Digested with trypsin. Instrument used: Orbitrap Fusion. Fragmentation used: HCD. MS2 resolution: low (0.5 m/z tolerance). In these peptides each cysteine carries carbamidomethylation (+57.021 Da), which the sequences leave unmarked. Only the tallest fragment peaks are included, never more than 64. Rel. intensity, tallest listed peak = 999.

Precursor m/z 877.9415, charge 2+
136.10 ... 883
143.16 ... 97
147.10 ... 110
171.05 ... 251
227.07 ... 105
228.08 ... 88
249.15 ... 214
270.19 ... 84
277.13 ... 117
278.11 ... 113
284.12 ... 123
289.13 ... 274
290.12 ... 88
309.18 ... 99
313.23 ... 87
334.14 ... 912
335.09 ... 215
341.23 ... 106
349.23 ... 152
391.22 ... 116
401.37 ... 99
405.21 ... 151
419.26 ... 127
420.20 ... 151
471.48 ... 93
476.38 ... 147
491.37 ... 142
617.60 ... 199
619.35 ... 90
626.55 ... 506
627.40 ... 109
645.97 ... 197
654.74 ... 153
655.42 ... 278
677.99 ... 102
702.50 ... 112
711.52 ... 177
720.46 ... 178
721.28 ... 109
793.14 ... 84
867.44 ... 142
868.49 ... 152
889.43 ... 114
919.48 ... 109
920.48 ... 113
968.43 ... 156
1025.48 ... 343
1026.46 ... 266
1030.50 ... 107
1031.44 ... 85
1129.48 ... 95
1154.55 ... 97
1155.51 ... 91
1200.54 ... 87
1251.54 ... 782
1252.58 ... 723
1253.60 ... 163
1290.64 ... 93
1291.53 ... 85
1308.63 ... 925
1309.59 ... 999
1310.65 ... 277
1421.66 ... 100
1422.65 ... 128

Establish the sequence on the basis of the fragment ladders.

At charge 2+, a precursor m/z of 877.9415 gives a neutral mass of 1753.868 Da.

The y-ion series, read from the C-terminus, with a start of 19.018 (water plus a proton):
y1 147.10: +128.08 = K/Q
y2 278.11: +131.01 = M
y3 349.23: +71.12 = A
y4 420.20: +70.97 = A
y5 491.37: +71.17 = A
y6 619.35: +127.98 = K/Q
y7 720.46: +101.11 = T
y8 867.44: +146.98 = F
y9 968.43: +100.99 = T
y10 1025.48: +57.05 = G
y11 1154.55: +129.07 = E
y12 1251.54: +96.99 = P
y13 1308.63: +57.09 = G
y14 1421.66: +113.03 = L/I
Delta (MH+ - last y): 333.22 = possibly F + W, or M(+15.99) + W

b-ion ladder, read starting at the N-terminus, from a single proton (1.007):
b2 171.05: +170.04 = possibly A + V, or G + L/I
b3 334.14: +163.09 = Y

Partial sequence: [170.04 Da]YLGPEGTFT(K/Q)AAAM(K/Q). L stands for leucine or isoleucine, which have the same mass.

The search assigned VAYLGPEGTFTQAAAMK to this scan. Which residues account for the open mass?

170.04: VA, 170.106 by calculation
Its calculated mass is 1753.871 Da, and the precursor gives 1753.868.

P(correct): 99%
Annotation: 147.10 [y1] | 278.11 [y2] | 349.23 [y3] | 420.20 [y4] | 491.37 [y5] | 619.35 [y6] | 720.46 [y7] | 867.44 [y8] | 968.43 [y9] | 1025.48 [y10] | 1154.55 [y11] | 1251.54 [y12] | 626.55 [y12 2+] | 1308.63 [y13] | 654.74 [y13 2+] | 1421.66 [y14] | 711.52 [y14 2+] | 793.14 [y15 2+] | 171.05 [b2] | 334.14 [b3] | 143.16 [a2] | 419.26 [a4] | 136.10 [imm. Y] | 721.28 [y7 isotope] | 1026.46 [y10 isotope] | 1252.58 [y12 isotope]